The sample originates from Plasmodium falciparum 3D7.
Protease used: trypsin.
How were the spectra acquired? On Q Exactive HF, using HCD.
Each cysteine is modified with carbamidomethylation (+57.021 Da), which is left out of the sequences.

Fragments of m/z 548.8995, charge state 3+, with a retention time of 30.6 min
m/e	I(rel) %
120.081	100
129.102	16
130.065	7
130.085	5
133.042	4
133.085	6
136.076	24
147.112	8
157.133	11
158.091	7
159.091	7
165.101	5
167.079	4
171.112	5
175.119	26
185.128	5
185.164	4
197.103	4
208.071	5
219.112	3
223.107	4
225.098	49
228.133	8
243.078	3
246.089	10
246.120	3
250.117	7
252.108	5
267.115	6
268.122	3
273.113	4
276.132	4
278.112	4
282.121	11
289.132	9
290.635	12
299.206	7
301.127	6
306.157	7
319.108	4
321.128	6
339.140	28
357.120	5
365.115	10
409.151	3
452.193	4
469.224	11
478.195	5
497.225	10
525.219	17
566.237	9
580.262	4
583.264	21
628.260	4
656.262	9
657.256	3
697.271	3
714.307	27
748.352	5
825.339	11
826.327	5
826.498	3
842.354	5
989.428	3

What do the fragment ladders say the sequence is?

Precursor record: m/z 548.8995 | charge 3+ | neutral mass 1643.677 Da.

y ions read from the C-terminal end; the starting point is water plus a proton (19.018):
y1 175.119: +156.101 = R
y2 306.157: +131.038 = M
y3 469.224: +163.067 = Y
y4 583.264: +114.040 = N
y5 714.307: +131.043 = M
y6 842.354: +128.047 = Q
y7 989.428: +147.074 = F
Step from the final y ion to the whole peptide (MH+): 655.26 = an open gap

From a start of one proton (1.007), the b ions read from the N-terminal end:
b2 225.098: +224.091 = a gap consistent with H + S
b3 339.140: +114.042 = N
b4 525.219: +186.079 = W
b5 656.262: +131.043 = M

Together the steps give <224.091>NWMFQMNYMR, with each open stretch written as its mass.

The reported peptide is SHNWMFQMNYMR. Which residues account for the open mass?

224.091: SH, 224.091 by calculation
Its calculated mass is 1643.680 Da, and the precursor gives 1643.677.

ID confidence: 99%
Identified fragments: immonium F 120.081, immonium Y 136.076, y1-17 158.091, immonium W 159.091, y1 175.119, a2 197.103, b2 225.098, int(MN) 246.089, int(NY-28) 250.117, int(HN) 252.108, int(FQ) 276.132, int(NY) 278.112, y2-17 289.132, int(NW) 301.127, y2 306.157, b3-18 321.128, b3 339.140, int(MNY) 409.151, y3-17 452.193, y3 469.224, a4 497.225, b4 525.219, y4-17 566.237, y4 583.264, a5 628.260, b5 656.262, y5-17 697.271, y5 714.307, y6-17 825.339, y6 842.354, y7 989.428